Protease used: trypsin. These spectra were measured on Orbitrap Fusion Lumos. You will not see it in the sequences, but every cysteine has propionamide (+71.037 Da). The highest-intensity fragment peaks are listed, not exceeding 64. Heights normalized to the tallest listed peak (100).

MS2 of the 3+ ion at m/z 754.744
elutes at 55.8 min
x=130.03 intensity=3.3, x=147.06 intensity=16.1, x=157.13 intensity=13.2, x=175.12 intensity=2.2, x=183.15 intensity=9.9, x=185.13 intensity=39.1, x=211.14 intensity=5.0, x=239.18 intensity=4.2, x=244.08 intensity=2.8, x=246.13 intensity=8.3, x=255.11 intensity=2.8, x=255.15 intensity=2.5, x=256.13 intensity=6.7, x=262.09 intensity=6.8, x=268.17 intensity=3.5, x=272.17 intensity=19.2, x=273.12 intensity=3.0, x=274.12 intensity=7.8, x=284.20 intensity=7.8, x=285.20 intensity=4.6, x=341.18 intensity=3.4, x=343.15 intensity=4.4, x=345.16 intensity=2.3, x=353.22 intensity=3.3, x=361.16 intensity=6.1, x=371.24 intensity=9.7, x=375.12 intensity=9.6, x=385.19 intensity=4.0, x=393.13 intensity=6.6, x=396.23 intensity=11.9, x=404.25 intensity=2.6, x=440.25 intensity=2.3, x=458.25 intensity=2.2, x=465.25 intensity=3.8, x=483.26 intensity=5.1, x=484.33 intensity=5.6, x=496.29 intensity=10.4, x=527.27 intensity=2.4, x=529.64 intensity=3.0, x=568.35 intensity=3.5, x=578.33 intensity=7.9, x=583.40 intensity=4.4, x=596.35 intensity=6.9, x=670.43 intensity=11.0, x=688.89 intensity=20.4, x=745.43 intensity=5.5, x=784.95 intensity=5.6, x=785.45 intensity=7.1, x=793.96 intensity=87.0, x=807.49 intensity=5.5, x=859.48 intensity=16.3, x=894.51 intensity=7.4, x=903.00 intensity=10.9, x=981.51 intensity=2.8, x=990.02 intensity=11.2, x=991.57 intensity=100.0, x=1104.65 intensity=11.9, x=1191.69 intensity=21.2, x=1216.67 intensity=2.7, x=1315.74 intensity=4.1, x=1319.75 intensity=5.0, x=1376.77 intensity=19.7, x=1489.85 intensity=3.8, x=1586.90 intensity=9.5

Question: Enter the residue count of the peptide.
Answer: 21 residues.

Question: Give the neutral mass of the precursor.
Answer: Take the m/z, subtract 1.00728, multiply what remains by 3, and you get 2261.210 Da.

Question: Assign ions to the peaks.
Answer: {"175.12": "y1", "272.17": "y2", "371.24": "y3", "484.33": "y4", "583.40": "y5", "670.43": "y6", "807.49": "y7", "404.25": "y7^2", "894.51": "y8", "991.57": "y9", "496.29": "y9^2", "1104.65": "y10", "1191.69": "y11", "596.35": "y11^2", "1319.75": "y12", "1376.77": "y13", "688.89": "y13^2", "1489.85": "y14", "745.43": "y14^2", "1586.90": "y15", "793.96": "y15^2", "859.48": "y16^2", "903.00": "y17^2", "990.02": "y18^2", "185.13": "b2", "284.20": "b3", "458.25": "b4", "255.15": "y2-NH3", "784.95": "y15-H2O^2", "785.45": "y15-NH3^2", "981.51": "y18-NH3^2", "527.27": "b5-H2O", "157.13": "a2", "183.15": "int(PI-CO)", "211.14": "int(PI)", "244.08": "int(CS-H2O)", "246.13": "int(VC-CO)", "255.11": "int(GQS-H2O)", "262.09": "int(CS)", "268.17": "int(PIG)", "273.12": "int(GQS)", "274.12": "int(VC)", "343.15": "int(VCS-H2O)", "345.16": "int(AVC)", "361.16": "int(VCS)", "375.12": "int(CSM-H2O)", "393.13": "int(CSM)", "396.23": "int(PIGQ)", "483.26": "int(PIGQS)"}

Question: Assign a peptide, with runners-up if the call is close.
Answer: LAVCSMPIGQSLPSHSVIVPR
Est. probability: 0.99
Alternatives: n/a